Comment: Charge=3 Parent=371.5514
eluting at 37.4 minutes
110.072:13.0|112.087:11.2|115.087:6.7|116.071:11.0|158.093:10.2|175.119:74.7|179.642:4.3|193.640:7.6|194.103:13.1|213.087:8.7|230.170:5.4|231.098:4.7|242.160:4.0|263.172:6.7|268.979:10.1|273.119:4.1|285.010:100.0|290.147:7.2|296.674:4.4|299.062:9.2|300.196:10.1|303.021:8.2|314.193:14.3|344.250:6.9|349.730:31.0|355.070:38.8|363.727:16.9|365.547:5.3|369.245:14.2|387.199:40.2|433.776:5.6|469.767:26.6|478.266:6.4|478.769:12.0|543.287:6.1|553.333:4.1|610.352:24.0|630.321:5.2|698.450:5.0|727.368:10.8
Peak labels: 175.119: y1, 387.199: y3, 469.767: b7^2, 610.352: b4-NH3, 363.727: b5^2, 314.193: b4^2, 194.103: y3^2, 112.087: immonium R-NH3, 727.368: y7, 158.093: y1-NH3, 213.087: internal PD, 193.640: b1^2, 290.147: y2, 543.287: y5, 230.170: whole tag, 365.547: prec-H2O^3, 630.321: y6, 553.333: b3-NH3, 273.119: y2-NH3
Peptide: (tmt)-RPSGVPDR
Confidence: confident
PTMs: a TMT 6/10/11-plex tag on the N-terminus; Molecular formula: C44[13C]4H82N15[15N]O14; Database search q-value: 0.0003

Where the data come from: Source species: Felis catus. Sample conditions: material: serum. Enzyme: trypsin. The measurements were made on Q Exactive.